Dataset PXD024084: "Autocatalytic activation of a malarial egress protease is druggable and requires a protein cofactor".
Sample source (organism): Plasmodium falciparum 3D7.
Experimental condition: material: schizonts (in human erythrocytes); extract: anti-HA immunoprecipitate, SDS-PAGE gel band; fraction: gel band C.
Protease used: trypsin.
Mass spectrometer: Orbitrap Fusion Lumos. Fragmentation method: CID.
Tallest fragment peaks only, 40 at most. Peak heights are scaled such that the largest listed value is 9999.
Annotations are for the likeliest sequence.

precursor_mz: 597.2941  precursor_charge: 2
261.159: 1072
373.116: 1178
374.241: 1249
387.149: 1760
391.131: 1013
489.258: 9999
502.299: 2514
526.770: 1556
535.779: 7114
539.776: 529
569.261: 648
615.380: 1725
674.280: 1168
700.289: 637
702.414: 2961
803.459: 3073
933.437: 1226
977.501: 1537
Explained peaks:
- 261.16: y2+
- 374.24: y3+
- 502.30: y4+
- 615.38: y5+
- 702.41: y6+
- 803.46: y7+
- 977.50: y8+
- 489.26: y8++
- 539.78: y9++
- 391.13: b3+
- 933.44: b8+
- 373.12: b3-H2O+
- 674.28: b6-H2O+
Peptide: DTC(+71.04)TSIQINK (90%)
Molecular formula: C48H84N14O19S
Theoretical neutral mass: 1192.5758 Da
Precursor mass error: -1.8 ppm
Matched intensity: 71%
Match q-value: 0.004